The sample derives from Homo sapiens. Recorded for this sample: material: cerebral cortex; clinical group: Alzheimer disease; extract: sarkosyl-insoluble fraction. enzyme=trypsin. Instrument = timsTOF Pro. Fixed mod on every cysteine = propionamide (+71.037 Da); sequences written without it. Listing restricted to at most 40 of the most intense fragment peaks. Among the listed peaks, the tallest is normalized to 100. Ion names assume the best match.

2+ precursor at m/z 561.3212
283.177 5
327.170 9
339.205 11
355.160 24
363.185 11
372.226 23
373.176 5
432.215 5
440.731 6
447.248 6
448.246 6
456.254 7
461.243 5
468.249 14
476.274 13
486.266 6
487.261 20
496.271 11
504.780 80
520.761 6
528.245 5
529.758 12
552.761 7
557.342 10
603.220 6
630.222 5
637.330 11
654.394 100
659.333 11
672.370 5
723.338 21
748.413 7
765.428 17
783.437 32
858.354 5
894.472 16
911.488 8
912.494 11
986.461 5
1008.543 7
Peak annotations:
372.226	y3
557.342	y5
654.394	y6
783.437	y7
911.488	y8
456.254	y8^2
1008.543	y9
504.780	y9^2
339.205	b3
468.249	b4
765.428	y7-H2O
894.472	y8-NH3
447.248	y8-H2O^2
496.271	y9-NH3^2
283.177	int PGK
355.160	int PQE
637.330	int PQEPGK
Ranked matches:
1. LPQEPGKPQK, 99%
Modifications: none | Elemental formula: C50H84N14O15 | Matched intensity: 67% | Backbone bonds with an ion: 6 of 9 | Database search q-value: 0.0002 | Source protein: Microtubule-associated protein 1A (MAP1A, P78559) | Residues: 1125-1134 | Organism: Homo sapiens | Observed mass: 1120.628 Da | Stretches of unproven order: G6-K7, P8-K10